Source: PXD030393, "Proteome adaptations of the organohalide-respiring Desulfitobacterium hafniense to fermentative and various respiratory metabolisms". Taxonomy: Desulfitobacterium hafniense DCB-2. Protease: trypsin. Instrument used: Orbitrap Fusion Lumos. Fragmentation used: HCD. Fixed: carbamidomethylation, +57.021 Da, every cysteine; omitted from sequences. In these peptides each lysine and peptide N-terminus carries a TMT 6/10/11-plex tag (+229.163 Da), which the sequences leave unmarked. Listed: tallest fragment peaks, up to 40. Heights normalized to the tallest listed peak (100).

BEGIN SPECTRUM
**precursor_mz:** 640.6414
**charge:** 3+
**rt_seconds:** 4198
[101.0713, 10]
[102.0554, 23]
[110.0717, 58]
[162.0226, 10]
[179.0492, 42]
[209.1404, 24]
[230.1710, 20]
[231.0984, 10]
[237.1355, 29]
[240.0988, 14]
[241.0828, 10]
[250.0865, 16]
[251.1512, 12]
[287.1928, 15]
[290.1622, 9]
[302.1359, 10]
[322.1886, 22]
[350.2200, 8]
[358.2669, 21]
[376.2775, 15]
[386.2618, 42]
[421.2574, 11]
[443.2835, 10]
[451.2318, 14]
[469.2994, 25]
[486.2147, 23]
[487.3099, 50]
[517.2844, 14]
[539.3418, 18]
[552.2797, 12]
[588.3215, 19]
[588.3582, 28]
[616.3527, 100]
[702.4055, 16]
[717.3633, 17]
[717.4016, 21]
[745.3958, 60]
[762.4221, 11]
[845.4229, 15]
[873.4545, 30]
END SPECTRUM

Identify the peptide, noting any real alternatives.
  GVTEEQM[Oxidation]TEAIHVAC (confidence 0.99)

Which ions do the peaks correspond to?
101.0713  immonium Q
102.0554  immonium E
110.0717  immonium H
179.0492  y_1
209.1404  int HV-CO
230.1710  whole tag
231.0984  int TE
237.1355  int HV
250.0865  y_2
251.1512  int IH
287.1928  b_1
302.1359  int TEA
322.1886  int AIH
350.2200  int IHV
358.2669  a_2
386.2618  b_2
421.2574  int AIHV
451.2318  int EAIH
469.2994  b_3-H2O
486.2147  y_4
487.3099  b_3
588.3582  a_4
616.3527  b_4
717.4016  a_5
745.3958  b_5
873.4545  b_6

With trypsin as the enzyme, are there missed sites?
It has none.

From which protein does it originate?
Alkylhydroperoxidase like protein, AhpD family (Dhaf_3862, B8FS90), residues 73 to 87.

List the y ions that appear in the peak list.
y1, y2 and y4.